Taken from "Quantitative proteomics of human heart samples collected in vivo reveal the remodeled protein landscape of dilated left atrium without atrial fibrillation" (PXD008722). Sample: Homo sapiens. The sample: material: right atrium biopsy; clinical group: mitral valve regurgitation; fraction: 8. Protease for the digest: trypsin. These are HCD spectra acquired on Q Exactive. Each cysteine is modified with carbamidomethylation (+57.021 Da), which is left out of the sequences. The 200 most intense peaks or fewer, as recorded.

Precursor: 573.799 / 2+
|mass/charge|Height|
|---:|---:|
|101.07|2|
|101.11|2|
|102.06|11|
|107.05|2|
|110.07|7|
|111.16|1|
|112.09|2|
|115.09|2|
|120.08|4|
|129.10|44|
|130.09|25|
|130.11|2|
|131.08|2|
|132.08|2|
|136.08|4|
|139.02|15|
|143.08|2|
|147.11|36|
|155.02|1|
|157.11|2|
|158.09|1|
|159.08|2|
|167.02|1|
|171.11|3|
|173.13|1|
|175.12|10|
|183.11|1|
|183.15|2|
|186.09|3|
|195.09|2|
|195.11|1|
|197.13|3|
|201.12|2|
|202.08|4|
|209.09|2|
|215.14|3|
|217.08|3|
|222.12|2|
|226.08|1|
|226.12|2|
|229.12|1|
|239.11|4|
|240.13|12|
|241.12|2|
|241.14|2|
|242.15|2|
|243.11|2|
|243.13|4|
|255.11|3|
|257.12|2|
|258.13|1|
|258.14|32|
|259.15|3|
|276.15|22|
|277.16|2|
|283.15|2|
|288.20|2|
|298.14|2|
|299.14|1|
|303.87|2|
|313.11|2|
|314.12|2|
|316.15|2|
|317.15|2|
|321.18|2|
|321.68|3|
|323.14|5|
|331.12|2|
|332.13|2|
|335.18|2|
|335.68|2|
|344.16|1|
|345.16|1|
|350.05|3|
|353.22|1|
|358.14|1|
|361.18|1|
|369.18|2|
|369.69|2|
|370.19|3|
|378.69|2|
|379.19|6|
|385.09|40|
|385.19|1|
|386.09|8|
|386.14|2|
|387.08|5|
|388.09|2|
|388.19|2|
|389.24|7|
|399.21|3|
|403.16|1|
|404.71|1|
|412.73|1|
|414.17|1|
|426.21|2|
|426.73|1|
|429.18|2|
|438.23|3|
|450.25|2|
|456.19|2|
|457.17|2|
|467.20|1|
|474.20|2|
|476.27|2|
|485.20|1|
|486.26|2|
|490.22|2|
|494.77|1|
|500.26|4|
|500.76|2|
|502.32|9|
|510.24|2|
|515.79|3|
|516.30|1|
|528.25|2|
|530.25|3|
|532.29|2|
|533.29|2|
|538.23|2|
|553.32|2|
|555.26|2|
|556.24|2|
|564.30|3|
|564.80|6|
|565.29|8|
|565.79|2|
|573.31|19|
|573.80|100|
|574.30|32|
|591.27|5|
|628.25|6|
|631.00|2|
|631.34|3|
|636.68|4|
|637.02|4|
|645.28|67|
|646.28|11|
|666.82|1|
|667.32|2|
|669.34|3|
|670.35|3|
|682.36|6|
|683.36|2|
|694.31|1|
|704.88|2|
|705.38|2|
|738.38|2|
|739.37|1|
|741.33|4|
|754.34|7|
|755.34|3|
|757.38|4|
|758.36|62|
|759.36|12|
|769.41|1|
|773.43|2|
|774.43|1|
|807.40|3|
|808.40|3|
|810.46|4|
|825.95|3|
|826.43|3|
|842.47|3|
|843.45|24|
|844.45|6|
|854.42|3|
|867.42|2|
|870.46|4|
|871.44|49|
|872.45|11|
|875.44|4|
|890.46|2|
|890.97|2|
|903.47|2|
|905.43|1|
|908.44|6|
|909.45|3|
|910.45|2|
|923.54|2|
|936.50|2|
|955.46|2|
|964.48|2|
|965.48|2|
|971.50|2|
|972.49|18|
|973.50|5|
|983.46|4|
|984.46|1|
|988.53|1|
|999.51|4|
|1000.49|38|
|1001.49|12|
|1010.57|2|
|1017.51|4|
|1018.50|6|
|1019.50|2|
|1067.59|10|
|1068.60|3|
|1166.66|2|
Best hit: RQNMDLLEK, probability 99%
Theoretical neutral mass: 1145.5863 Da
Bonds covered: 6 of 8
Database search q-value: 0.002
Taxon: Homo sapiens
Neutral mass: 1145.583 Da
Order taken from the database: R1-N3
Assigned peaks:
- 147.11: y1
- 276.15: y2
- 389.24: y3
- 502.32: y4
- 399.21: b3
- 530.25: b4
- 645.28: b5
- 323.14: b5++
- 758.36: b6
- 871.44: b7
- 1000.49: b8
- 129.10: y1-H2O
- 130.09: y1-NH3
- 258.14: y2-H2O
- 628.25: b5-NH3
- 741.33: b6-NH3
- 854.42: b7-NH3
- 983.46: b8-NH3
- 843.45: a7
- 972.49: a8
- 564.80: parent-H2O++
- 565.29: parent-NH3++
- 573.80: parent++
- 201.12: DL-CO internal
- 215.14: LE-CO internal
- 229.12: DL internal
- 243.11: QN internal
- 243.13: LE internal
- 474.20: NMDL internal
- 101.07: Q immonium
- 101.11: K immonium
- 102.06: E immonium
- 112.09: R-NH3 immonium
- 130.11: y1-H2O iso1
- 259.15: y2-H2O iso1
- 277.16: y2 iso1
- 565.79: parent-NH3++ iso1
- 574.30: parent++ iso1
- 646.28: b5 iso1
- 759.36: b6 iso1
- 844.45: a7 iso1
- 872.45: b7 iso1
- 973.50: a8 iso1
- 984.46: b8-NH3 iso1
- 1001.49: b8 iso1